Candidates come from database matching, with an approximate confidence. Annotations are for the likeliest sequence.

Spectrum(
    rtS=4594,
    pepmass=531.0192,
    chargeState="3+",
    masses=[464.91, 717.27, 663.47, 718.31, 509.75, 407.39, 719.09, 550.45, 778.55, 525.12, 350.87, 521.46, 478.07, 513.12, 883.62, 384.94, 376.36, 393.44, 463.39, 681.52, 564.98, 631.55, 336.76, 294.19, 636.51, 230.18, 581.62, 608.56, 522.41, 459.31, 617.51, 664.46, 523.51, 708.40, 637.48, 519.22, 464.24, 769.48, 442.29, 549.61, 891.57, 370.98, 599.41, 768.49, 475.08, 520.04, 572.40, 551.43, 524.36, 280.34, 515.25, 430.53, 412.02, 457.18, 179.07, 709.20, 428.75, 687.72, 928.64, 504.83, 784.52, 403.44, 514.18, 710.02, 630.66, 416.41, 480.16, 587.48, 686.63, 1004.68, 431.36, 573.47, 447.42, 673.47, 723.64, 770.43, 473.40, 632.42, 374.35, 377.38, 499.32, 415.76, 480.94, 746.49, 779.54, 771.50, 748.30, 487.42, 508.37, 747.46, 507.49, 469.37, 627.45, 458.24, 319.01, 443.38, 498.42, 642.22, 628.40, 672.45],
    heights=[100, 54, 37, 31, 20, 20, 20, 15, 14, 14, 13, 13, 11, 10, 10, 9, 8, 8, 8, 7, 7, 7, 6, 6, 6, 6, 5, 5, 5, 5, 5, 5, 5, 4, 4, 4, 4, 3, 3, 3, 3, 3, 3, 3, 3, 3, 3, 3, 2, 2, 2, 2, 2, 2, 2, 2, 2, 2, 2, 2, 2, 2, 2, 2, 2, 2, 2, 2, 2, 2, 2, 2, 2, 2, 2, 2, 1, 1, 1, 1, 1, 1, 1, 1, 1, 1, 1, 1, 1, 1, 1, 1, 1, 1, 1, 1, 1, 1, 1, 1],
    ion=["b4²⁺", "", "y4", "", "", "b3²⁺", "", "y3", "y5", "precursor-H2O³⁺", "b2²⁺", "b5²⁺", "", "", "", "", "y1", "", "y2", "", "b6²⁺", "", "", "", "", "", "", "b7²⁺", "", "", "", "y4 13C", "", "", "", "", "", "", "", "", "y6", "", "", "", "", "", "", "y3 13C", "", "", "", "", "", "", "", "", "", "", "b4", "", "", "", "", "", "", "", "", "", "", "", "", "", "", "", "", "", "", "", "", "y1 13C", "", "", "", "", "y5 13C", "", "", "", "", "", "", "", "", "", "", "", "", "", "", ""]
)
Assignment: (+229.16)-K(+229.16)LIDLSSK(+229.16), 99%
Elemental formula: C64[13C]12H134N13[15N]3O19
Calculated mass: 1590.0325 Da
Error: +2.1 ppm
Matched intensity: 43%
Residues the ladder does not order: K1-L2

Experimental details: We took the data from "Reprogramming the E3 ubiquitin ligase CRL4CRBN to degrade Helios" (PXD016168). This one is from Homo sapiens. Conditions of this sample: run type: fraction series; strain: Jurkat; material: cells; health: T-cell acute lymphoblastic leukemia cell line; time: 4 hours; tmt channels: vehicle (DMSO) x3, ALV1 1 µM, ALV2 1 µM; fraction: 11. The protease used was trypsin. Fragmentation was carried out by CID, with Orbitrap Fusion Lumos as the instrument. Fragment tolerance: 0.5 m/z.